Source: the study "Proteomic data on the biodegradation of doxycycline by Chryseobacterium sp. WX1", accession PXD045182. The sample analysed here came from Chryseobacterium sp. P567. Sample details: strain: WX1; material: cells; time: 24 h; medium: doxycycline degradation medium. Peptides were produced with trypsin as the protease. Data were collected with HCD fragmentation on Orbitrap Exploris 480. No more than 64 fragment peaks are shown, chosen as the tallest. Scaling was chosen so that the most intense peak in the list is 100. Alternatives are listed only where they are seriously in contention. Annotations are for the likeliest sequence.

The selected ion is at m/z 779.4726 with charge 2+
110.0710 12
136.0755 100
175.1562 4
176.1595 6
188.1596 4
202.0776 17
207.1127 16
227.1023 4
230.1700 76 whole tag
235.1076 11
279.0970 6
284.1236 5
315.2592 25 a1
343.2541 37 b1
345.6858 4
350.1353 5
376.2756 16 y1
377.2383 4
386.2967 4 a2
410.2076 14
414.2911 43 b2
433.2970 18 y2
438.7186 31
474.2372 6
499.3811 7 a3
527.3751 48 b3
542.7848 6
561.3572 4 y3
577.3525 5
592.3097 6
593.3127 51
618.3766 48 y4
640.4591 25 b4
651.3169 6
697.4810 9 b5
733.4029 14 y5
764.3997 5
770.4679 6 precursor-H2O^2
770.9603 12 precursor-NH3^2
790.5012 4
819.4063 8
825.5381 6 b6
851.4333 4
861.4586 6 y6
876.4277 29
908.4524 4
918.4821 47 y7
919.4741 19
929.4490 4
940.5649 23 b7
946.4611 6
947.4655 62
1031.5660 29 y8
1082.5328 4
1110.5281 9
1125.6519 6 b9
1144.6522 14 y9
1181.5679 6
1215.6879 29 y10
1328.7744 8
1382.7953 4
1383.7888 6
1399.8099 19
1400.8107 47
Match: [TMT6plex]-IALLGQN[Deamidated]GQGK[TMT6plex] - high
Modifications: a TMT 6/10/11-plex tag on the N-terminus, deamidation on N7 and a TMT 6/10/11-plex tag on K11
Formula: C63[13C]8H122N16[15N]2O20
Theoretical neutral mass: 1556.9292 Da
Matched intensity: 49%
Bond coverage: 10 of 10
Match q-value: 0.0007
Precursor neutral mass: 1556.931 Da